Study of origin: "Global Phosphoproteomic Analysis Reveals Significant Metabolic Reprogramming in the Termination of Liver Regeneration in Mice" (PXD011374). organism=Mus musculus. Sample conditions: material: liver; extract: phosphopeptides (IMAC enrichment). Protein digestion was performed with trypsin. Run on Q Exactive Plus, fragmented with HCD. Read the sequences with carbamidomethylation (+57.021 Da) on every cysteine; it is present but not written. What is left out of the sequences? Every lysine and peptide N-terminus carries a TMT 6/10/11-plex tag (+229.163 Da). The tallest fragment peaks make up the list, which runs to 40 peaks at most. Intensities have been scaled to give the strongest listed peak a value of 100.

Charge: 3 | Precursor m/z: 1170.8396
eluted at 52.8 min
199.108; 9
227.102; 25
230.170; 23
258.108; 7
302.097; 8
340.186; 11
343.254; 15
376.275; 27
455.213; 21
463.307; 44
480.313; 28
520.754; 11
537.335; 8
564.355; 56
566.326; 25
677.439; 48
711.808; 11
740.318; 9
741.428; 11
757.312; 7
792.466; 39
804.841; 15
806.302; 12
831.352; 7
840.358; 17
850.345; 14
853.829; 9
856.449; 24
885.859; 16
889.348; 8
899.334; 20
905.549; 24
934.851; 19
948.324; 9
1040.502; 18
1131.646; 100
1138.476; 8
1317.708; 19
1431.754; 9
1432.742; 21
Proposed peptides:
1) LHGGFDS[+79.9663]DCS[+79.9663]EDGEALNGEPELDLTSK (secure, 99%)
Molecular formula: C135[13C]8H224N34[15N]2O60P2S | Monoisotopic mass: 3509.4989 Da | Error: -0.5 ppm | Share of listed intensity explained: 83% | Observed mass: 3509.497 Da
Fragment annotation: 376.275 -> y1, 463.307 -> y2, 564.355 -> y3, 677.439 -> y4, 792.466 -> y5, 905.549 -> y6, 1131.646 -> y8, 566.326 -> y8++, 1317.708 -> y10, 1431.754 -> y11, 343.254 -> b1, 480.313 -> b2, 537.335 -> b3, 741.428 -> b5, 856.449 -> b6, 1138.476 -> b8, 948.324 -> b14++, 1040.502 -> b8-H3PO4, 520.754 -> b8-H3PO4++, 806.302 -> b12-H3PO4++, 899.334 -> b14-H3PO4++, 934.851 -> b15-H3PO4++, 199.108 -> int. EP-CO, 227.102 -> int. EP, 258.108 -> int. GEA, 302.097 -> int. EDG, 340.186 -> int. PEL, 455.213 -> int. PELD, 230.170 -> tag ion